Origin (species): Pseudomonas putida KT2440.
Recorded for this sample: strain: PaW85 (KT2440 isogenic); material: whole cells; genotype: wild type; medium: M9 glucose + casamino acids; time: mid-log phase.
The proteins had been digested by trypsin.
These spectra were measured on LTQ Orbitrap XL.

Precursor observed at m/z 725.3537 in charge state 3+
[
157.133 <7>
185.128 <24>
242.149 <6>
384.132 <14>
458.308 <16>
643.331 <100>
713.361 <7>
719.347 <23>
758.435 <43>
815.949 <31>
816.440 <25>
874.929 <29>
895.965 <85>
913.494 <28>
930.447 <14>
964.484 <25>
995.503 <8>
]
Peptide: MDHC[+57.0215]DGALREGVLFDLLGR - strong, 90%
Molecular formula: C92H148N28O29S2; Calculated mass: 2173.0408 Da; Bonds covered: 5 of 18; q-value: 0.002; Protein: Exopolyphosphatase (ppx, Q88CG5); Location: 290-308; Species: Pseudomonas putida; Precursor neutral mass: 2173.039 Da
Marked peaks:
y17+++	643.331
y16++	895.965
y14++	758.435
y15++	815.949
AL internal	185.128
precursor-H2O+++	719.347
y4	458.308
b3	384.132
AL-CO internal	157.133
GAL internal	242.149